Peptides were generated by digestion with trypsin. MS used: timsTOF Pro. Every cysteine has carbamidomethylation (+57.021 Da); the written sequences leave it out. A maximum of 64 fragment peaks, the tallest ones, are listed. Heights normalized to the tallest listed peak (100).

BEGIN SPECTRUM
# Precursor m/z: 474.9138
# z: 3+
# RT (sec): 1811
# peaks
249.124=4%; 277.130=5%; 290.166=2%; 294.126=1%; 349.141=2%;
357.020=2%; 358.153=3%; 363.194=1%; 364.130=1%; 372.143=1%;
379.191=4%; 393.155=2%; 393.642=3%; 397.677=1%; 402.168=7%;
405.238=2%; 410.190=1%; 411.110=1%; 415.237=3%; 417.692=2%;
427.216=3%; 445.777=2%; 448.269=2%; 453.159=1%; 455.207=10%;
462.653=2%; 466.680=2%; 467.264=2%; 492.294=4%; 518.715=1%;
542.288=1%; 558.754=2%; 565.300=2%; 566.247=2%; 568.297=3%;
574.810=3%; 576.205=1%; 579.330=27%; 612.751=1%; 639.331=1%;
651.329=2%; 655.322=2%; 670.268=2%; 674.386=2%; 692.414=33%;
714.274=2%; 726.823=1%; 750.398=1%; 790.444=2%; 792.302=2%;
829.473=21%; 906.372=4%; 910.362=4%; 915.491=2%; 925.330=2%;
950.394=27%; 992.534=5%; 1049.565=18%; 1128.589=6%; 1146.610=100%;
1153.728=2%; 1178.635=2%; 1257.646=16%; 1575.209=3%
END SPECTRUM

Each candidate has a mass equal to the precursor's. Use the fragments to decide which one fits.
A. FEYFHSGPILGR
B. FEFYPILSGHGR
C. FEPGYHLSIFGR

C.

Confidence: firm, 99%
Explained peaks: y10 (1146.610); y6 (692.414); y5 (579.330); y7 (829.473); y9 (1049.565); y11-H2O (1257.646); internal PGYH (455.207); y10-H2O (1128.589); y8 (992.534); a2 (249.124); y4 (492.294); y7^2+ (415.237); internal GYH (358.153); internal PGYHLS (655.322); y10-NH3^2+ (565.300); y5^2+ (290.166)